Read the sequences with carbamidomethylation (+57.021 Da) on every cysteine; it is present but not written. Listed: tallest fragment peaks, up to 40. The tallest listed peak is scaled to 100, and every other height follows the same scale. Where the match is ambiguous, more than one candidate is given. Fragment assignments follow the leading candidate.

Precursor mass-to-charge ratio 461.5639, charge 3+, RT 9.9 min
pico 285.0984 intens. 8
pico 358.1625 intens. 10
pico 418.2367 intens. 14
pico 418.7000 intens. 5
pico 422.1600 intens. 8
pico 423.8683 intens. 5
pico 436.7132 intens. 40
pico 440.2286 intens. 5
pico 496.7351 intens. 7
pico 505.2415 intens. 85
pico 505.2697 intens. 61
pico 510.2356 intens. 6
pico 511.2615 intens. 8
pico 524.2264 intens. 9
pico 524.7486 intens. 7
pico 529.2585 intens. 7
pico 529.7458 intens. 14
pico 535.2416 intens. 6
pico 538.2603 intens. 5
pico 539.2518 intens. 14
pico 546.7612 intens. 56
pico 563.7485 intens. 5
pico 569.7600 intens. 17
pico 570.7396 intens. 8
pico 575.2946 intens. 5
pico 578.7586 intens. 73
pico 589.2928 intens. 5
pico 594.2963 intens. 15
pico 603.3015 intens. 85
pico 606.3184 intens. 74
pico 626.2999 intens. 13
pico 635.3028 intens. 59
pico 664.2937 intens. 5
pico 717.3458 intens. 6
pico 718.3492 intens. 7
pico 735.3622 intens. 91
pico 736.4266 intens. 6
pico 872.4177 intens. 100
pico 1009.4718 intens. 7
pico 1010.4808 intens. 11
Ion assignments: 418.2367 y4 | 505.2697 y5 | 606.3184 y6 | 735.3622 y7 | 872.4177 y8 | 436.7132 y8^2+ | 1009.4718 y9 | 505.2415 y9^2+ | 578.7586 y10^2+ | 635.3028 y11^2+ | 423.8683 y11^3+ | 511.2615 b4 | 589.2928 y6-NH3 | 717.3458 y7-H2O | 546.7612 y10-CH4SO^2+ | 569.7600 y10-H2O^2+ | 603.3015 y11-CH4SO^2+ | 626.2999 y11-H2O^2+ | 440.2286 precursor-CH4SO^3+ | 285.0984 internal M[Oxidation]H | 422.1600 internal M[Oxidation]HH | 535.2416 internal IM[Oxidation]HH
Putative peptide: IIM[Oxidation]HHETSGSVR
Reliability: high
Mods: oxidation on M3
Chemical formula: C57H95N19O19S
Theoretical neutral mass: 1381.6772 Da
Bond coverage: 8 of 11
Measured neutral mass: 1381.670 Da
Residues whose order the peaks leave open: G9-R12

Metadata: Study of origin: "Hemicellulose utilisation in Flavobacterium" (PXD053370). Sample species: Flavobacterium sp. F52. Sample details: material: whole cells; medium: minimal A medium with glucose. Proteins were subjected to digestion with trypsin. The experiment used Orbitrap Fusion as its mass spectrometer.